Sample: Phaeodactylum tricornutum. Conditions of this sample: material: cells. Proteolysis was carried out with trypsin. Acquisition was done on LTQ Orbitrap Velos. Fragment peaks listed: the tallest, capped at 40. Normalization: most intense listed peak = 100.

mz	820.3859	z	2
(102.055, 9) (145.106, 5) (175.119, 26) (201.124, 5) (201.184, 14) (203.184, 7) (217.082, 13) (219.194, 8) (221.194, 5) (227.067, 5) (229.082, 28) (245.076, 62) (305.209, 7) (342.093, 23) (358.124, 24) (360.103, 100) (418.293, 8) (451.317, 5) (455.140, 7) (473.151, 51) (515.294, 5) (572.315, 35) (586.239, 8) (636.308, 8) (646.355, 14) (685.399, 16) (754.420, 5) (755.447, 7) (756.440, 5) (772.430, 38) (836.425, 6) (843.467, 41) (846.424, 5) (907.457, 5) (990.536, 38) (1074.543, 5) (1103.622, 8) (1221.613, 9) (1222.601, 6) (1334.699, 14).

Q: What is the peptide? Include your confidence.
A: [Acetyl]-ADEDLFASLGGSLM[Oxidation]R 0.99

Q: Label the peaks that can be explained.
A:
m/z 175.119: y1
m/z 636.308: y6
m/z 836.425: y8
m/z 907.457: y9
m/z 229.082: b2
m/z 358.124: b3
m/z 473.151: b4
m/z 586.239: b5
m/z 515.294: y5-64
m/z 572.315: y6-64
m/z 685.399: y7-64
m/z 772.430: y8-64
m/z 843.467: y9-64
m/z 990.536: y10-64
m/z 1103.622: y11-64
m/z 455.140: b4-18
m/z 342.093: int DED-18
m/z 360.103: int DED
m/z 102.055: imm. E

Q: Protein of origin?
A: Uncharacterized protein (PHATRDRAFT_49647, B7GBB7), residues 2 to 16.

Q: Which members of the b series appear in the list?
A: b2, b3, b4 and b5.